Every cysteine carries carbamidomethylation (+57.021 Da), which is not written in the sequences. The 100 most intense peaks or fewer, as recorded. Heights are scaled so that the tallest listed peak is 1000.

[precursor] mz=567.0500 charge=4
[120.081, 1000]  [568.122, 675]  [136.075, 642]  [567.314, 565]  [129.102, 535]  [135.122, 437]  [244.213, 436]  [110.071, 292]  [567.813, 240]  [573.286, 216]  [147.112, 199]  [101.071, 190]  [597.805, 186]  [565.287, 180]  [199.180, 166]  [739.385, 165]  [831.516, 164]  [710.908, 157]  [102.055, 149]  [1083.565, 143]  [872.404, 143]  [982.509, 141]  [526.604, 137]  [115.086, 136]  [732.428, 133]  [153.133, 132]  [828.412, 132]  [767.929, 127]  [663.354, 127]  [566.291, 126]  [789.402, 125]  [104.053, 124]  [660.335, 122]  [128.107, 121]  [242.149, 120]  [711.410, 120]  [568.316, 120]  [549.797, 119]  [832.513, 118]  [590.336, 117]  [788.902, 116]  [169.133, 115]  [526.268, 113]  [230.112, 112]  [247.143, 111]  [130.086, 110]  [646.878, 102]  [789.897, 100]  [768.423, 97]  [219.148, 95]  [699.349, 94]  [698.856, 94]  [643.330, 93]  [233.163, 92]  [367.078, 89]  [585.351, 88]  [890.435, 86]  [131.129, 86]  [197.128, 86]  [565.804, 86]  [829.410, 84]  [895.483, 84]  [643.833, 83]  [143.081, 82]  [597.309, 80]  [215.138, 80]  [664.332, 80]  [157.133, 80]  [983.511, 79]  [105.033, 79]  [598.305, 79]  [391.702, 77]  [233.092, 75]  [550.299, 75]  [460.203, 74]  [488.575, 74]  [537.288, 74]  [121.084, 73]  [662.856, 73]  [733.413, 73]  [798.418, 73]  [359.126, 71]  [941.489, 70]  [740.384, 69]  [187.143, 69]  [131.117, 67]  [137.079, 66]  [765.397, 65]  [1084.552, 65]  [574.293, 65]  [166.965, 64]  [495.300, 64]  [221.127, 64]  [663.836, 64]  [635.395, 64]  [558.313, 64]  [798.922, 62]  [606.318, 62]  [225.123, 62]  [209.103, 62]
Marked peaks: 147.11 y1+; 895.48 y8+; 982.51 y9+; 1083.57 y10+; 606.32 y11++; 662.86 y12++; 460.20 b4+; 573.29 b5+; 828.41 b8+; 941.49 b9+; 129.10 y1-H2O+; 130.09 y1-NH3+; 597.31 y11-H2O++; 597.81 y11-NH3++; 798.42 b16-H2O++; 101.07 Q immonium; 102.06 E immonium; 120.08 F immonium; 121.08 F immonium isotope; 574.29 b5+ isotope; 598.31 y11-NH3++ isotope; 798.92 b16-H2O++ isotope; 829.41 b8+ isotope; 983.51 y9+ isotope
Interpretation: KESDLPSAILQTSGVSEFTKK
Estimated probability: 0.90
Other possibilities: -
Formula: C99H165N25O35; Monoisotopic mass: 2264.1900 Da; Precursor error: -8.4 ppm; Source protein: Cell division cycle 5-like protein (CDC5L, Q99459); Position in protein: 271-291; Protein's organism: Homo sapiens; Neutral mass: 2264.171 Da; Residues the ladder does not order: K1-D4, P6-A8, G14-K20

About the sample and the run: The sample was sourced from Homo sapiens. Peptides were produced with trypsin as the protease. Fragmentation technique: HCD.